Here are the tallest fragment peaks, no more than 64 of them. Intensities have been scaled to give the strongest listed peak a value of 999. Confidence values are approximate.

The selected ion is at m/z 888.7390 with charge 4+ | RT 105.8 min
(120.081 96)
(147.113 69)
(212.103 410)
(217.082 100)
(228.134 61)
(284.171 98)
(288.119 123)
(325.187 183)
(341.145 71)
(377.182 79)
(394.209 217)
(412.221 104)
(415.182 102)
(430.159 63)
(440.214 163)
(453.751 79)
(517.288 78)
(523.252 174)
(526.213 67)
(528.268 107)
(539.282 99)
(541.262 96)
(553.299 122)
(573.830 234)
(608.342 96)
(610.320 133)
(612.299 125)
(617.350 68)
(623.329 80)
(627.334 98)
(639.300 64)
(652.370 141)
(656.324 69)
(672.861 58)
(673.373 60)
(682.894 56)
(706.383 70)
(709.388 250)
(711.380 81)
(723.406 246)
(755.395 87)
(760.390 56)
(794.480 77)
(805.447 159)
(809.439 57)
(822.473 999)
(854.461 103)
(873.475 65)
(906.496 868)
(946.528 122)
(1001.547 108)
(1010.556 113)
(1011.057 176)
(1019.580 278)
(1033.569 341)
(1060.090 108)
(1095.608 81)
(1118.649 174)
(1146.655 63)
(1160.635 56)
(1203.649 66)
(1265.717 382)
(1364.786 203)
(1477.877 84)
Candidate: LPENVVAVPNLSEAVQDADLLVFVIPHQFIHK (98%)
Calculated mass: 3550.9188 Da | Precursor mass error: +2.3 ppm | Matched intensity: 78% | Bonds covered: 19 of 31 | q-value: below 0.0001 | From protein: Glycerol-3-phosphate dehydrogenase 1-like protein (Gpd1l, Q3ULJ0) | Location: 71-102 | Species: Mus musculus | Measured neutral mass: 3550.927 Da | Residues the ladder does not order: L1-V5, P9-N10, S12-E13, D17-L20, H27-I30
Fragment matches:
- 822.473: b8
- 906.496: y7
- 212.103: int PN
- 1265.717: y10
- 1033.569: b10
- 1019.580: y8
- 723.406: b7
- 1364.786: y11
- 325.187: int PNL
- 1011.057: y17++ M+1
- 1118.649: y9
- 440.214: int PENV
- 805.447: b8-NH3
- 652.370: b6
- 610.320: int PENVVA
- 612.299: int PNLSEA
- 288.119: int SEA
- 946.528: y16++
- 553.299: b5
- 1010.556: y17++
- 1060.090: y18++
- 1001.547: y17-H2O++
- 412.221: int PNLS
- 415.182: int DADL
- 217.082: int SE
- 539.282: int PENVV
- 284.171: y2
- 541.262: int PNLSE
- 120.081: imm(F)
- 1477.877: y12
- 1095.608: y19++
- 623.329: int PHQFI
- 453.751: y7++
- 794.480: a8
- 341.145: int PEN
- 706.383: b7-NH3
- 147.113: y1
- 1203.649: y21++
- 430.159: int QDAD
- 1146.655: b11
- 228.134: int NL
- 809.439: y6
- 682.894: y11++
- 760.390: int PHQFIH

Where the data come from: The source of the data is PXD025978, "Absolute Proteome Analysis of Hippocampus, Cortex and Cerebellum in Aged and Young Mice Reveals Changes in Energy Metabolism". Sampled organism(s): Mus musculus. Sample details: strain: C57BL/10J; extract: SDS lysate, MED FASP LysC and trypsin digest. Enzyme used for proteolysis: trypsin. Measured on Q Exactive HF (HCD).